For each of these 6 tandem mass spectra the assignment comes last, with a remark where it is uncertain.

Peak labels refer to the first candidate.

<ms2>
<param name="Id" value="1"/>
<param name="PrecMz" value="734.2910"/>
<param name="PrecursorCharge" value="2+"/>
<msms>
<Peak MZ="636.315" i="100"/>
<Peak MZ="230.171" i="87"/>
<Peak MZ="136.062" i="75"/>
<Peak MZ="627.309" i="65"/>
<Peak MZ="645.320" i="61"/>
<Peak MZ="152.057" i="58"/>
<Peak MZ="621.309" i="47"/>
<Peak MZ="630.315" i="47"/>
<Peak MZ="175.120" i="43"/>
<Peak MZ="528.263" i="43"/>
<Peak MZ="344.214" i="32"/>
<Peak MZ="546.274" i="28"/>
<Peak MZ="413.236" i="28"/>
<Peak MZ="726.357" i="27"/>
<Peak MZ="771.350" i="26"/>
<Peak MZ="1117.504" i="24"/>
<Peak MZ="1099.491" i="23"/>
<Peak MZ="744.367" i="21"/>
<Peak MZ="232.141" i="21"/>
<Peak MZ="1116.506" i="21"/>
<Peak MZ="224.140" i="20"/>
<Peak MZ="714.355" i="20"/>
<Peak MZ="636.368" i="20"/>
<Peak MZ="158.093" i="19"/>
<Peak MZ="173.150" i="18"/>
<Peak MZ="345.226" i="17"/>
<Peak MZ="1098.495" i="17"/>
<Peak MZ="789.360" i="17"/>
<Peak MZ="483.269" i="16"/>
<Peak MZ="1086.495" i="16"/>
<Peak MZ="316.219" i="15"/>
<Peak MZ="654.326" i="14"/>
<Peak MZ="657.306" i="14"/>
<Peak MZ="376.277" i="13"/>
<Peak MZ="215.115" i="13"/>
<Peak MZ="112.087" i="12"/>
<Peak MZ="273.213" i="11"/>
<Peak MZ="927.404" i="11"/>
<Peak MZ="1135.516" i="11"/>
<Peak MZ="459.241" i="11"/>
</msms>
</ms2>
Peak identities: 175.120 y(1) | 232.141 y(2) | 345.226 y(3) | 344.214 b(1) | 158.093 y(1)-NH3 | 215.115 y(2)-NH3 | 744.367 y(7)-H3PO4 | 413.236 b(2)-H3PO4 | 528.263 b(3)-H3PO4 | 657.306 b(4)-H3PO4 | 771.350 b(5)-H3PO4 | 316.219 a(1) | 112.087 imm. R-NH3 | 230.171 whole tag
Suggested sequence: (+229.16)-NS(+79.97)DENSS(+79.97)IGR, moderate; (+229.16)-NS(+79.97)DENS(+79.97)SIGR, very weak
Localization is not certain.

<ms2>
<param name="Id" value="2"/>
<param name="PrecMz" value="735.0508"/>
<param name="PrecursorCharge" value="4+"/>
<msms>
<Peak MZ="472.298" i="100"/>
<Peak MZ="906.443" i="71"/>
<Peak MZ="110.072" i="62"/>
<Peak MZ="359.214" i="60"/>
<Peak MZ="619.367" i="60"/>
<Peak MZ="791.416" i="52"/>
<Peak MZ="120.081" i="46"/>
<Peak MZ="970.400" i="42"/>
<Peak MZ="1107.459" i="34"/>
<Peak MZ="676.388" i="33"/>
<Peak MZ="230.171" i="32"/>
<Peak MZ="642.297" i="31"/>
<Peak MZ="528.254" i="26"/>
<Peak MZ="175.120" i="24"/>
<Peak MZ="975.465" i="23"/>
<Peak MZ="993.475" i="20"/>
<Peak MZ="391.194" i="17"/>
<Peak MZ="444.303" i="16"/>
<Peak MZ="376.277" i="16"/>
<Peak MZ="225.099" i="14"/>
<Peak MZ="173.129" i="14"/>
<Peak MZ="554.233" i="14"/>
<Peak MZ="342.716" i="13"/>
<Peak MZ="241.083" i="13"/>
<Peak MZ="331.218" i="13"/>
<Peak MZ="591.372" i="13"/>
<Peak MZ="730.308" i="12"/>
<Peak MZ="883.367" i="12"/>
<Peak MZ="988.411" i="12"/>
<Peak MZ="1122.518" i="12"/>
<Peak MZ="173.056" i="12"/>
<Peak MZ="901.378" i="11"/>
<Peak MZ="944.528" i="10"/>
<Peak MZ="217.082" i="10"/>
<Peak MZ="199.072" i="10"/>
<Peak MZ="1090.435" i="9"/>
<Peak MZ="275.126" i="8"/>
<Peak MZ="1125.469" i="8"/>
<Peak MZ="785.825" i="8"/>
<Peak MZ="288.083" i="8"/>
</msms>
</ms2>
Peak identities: 175.120 y(1) | 391.194 y(3) | 528.254 y(4) | 642.297 y(5) | 901.378 y(8) | 359.214 b(1) | 472.298 b(2) | 619.367 b(3) | 676.388 b(4) | 791.416 b(5) | 906.443 b(6) | 993.475 b(7) | 1122.518 b(8) | 883.367 y(8)-H2O | 970.400 y(9)-H3PO4 | 1107.459 y(10)-H3PO4 | 554.233 y(10)-H3PO4^2 | 730.308 y(14)-H3PO4^2 | 975.465 b(7)-H2O | 331.218 a(1) | 444.303 a(2) | 591.372 a(3) | 173.056 internal-GD | 199.072 internal-SE-H2O | 217.082 internal-SE | 225.099 internal-SH | 275.126 internal-HH | 288.083 internal-GDD | 110.072 imm. H | 120.081 imm. F | 230.171 whole tag
Suggested sequence: (+229.16)-ELFGDDSEEEGASHHS(+79.97)GSDNHSER, weak; (+229.16)-ELFGDDSEEEGASHHSGS(+79.97)DNHSER, very weak
Localization is not certain.

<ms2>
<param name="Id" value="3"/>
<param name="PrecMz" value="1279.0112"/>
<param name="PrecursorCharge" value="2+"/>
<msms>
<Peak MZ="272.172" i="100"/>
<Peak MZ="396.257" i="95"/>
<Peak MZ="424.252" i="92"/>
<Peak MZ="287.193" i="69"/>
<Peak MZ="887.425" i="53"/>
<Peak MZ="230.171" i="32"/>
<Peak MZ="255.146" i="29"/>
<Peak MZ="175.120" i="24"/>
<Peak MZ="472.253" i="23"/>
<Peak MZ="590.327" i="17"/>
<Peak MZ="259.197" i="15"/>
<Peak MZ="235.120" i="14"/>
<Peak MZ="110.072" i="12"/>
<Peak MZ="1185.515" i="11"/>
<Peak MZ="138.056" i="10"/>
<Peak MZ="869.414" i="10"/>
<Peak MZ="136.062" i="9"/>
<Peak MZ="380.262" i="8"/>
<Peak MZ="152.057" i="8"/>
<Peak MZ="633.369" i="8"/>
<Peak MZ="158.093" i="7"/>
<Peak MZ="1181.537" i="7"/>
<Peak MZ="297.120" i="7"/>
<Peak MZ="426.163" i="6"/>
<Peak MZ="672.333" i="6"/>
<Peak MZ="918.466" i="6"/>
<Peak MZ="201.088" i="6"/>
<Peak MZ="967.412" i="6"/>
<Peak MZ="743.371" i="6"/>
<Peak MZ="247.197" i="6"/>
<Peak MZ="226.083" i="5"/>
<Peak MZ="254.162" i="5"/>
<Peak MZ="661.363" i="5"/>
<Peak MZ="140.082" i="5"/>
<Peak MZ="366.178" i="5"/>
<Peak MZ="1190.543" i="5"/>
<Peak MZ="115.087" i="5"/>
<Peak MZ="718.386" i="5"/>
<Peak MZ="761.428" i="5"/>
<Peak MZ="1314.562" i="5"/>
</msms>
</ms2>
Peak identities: 175.120 y(1) | 272.172 y(2) | 472.253 y(4) | 672.333 y(6) | 743.371 y(7) | 287.193 b(1) | 424.252 b(2) | 158.093 y(1)-NH3 | 254.162 y(2)-H2O | 255.146 y(2)-NH3 | 1185.515 y(13)-H3PO4 | 1314.562 y(14)-H3PO4 | 590.327 b(4)-H3PO4 | 661.363 b(5)-H3PO4 | 718.386 b(6)-H3PO4 | 918.466 b(8)-H3PO4 | 259.197 a(1) | 396.257 a(2) | 201.088 internal-AE | 235.120 internal-HP | 110.072 imm. H | 230.171 whole tag
Suggested sequence: (+229.16)-GHPS(+79.97)AGAEEEGGS(+79.97)DGSAAEAEPR, moderate; (+229.16)-GHPS(+79.97)AGAEEEGGSDGS(+79.97)AAEAEPR, very weak
Localization is not certain.

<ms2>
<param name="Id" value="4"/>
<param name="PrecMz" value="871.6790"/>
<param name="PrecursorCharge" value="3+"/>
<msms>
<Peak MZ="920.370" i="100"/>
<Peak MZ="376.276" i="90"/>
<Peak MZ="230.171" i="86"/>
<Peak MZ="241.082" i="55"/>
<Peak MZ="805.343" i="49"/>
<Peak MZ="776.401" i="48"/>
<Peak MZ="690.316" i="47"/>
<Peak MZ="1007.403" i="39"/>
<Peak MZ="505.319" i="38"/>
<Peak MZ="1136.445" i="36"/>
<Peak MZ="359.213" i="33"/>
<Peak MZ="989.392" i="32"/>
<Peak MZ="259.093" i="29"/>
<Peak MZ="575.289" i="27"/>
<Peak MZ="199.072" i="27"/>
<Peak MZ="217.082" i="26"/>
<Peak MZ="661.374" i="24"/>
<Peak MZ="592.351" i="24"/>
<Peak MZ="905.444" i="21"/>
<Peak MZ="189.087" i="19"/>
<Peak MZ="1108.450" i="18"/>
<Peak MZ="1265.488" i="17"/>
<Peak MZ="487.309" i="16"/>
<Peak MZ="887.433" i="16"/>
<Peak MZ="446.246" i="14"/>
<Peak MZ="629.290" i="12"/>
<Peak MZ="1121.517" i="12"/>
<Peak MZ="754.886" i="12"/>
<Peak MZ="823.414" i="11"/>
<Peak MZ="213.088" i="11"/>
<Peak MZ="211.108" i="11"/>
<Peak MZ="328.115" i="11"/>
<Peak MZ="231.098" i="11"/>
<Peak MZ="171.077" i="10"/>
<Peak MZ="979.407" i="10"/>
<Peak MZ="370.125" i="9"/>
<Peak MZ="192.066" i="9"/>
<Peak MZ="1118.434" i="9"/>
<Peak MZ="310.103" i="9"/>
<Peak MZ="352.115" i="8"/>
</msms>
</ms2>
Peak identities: 376.276 y(1) | 505.319 y(2) | 592.351 y(3) | 359.213 b(1) | 446.246 b(2) | 575.289 b(3) | 690.316 b(4) | 805.343 b(5) | 920.370 b(6) | 1007.403 b(7) | 1136.445 b(8) | 1265.488 b(9) | 487.309 y(2)-H2O | 661.374 y(4)-H3PO4 | 776.401 y(5)-H3PO4 | 905.444 y(6)-H3PO4 | 1121.517 y(8)-H3PO4 | 989.392 b(7)-H2O | 1118.434 b(8)-H2O | 979.407 a(7) | 1108.450 a(8) | 189.087 internal-SE-CO | 199.072 internal-SE-H2O | 217.082 internal-SE | 231.098 internal-EE-CO | 241.082 internal-EE-H2O | 259.093 internal-EE | 230.171 whole tag
Suggested sequence: (+229.16)-ESEDDDSEEESEEDS(+79.97)SEK(+229.16), strong
Modified residues: a TMT 6/10/11-plex tag on the N-terminus, phosphorylation on S15 and a TMT 6/10/11-plex tag on K18
Matched intensity: 88%

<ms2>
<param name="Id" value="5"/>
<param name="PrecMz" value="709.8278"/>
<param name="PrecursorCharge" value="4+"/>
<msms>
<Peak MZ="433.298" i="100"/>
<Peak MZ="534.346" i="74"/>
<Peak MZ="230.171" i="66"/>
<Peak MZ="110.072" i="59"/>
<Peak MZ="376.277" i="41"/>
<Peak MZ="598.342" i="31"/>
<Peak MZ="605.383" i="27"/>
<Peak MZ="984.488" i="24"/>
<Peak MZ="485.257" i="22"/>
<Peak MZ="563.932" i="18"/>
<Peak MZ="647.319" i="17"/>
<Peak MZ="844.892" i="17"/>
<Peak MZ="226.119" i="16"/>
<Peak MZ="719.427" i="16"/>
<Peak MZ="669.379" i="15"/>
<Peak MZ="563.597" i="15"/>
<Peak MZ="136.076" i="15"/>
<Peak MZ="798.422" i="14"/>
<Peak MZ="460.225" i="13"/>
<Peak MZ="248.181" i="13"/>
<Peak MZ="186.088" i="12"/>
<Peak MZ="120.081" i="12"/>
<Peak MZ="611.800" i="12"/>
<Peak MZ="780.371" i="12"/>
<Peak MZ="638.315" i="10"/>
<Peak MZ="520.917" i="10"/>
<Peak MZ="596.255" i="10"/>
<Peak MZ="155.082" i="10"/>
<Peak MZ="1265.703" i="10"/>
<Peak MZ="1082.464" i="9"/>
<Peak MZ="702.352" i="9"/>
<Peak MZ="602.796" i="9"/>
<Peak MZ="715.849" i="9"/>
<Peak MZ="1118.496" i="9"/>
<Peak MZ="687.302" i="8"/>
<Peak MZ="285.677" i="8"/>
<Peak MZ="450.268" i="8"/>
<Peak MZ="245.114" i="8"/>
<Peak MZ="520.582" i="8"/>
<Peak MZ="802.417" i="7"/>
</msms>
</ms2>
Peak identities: 376.277 y(1) | 433.298 y(2) | 534.346 y(3) | 605.383 y(4) | 719.427 y(5) | 1082.464 b(8) | 596.255 b(14)^3 | 485.257 b(3)-H3PO4 | 598.342 b(4)-H3PO4 | 669.379 b(5)-H3PO4 | 798.422 b(6)-H3PO4 | 984.488 b(8)-H3PO4 | 611.800 b(10)-H3PO4^2 | 647.319 b(11)-H3PO4^2 | 687.302 b(11)-H2O^2 | 715.849 b(12)-H3PO4^2 | 780.371 b(13)-H3PO4^2 | 844.892 b(14)-H3PO4^2 | 186.088 internal-AN | 110.072 imm. H | 230.171 whole tag
Suggested sequence: (+229.16)-EGS(+79.97)LAEADHTAHEEMEANATGK(+229.16), very strong
Modified residues: a TMT 6/10/11-plex tag on the N-terminus, phosphorylation on S3 and a TMT 6/10/11-plex tag on K22
Matched intensity: 74%

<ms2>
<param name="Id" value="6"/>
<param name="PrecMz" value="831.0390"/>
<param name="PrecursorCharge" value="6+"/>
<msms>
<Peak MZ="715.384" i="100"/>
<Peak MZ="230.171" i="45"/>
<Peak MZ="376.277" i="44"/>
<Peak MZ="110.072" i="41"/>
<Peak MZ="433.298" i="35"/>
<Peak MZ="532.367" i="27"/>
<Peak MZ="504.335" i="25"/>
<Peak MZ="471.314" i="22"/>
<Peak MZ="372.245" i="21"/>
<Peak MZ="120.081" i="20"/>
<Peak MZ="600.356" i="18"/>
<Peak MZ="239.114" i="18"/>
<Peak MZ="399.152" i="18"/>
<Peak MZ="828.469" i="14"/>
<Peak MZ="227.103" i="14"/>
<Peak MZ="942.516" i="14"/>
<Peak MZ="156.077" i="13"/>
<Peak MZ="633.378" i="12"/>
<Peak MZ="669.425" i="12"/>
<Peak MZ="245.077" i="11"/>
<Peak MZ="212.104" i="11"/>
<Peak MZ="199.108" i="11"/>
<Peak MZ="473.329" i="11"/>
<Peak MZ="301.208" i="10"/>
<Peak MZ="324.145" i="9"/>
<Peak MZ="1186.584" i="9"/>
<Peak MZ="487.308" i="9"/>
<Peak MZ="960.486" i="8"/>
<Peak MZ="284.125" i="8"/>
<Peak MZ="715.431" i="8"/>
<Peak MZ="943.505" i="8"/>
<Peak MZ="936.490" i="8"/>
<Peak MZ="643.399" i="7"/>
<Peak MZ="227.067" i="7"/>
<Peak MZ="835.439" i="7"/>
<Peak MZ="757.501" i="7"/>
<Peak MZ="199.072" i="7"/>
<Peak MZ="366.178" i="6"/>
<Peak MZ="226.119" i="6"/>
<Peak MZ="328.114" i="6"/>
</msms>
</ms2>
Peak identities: no assignments
Suggested sequence: unidentified

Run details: In terms of species, the sample is from Mus musculus.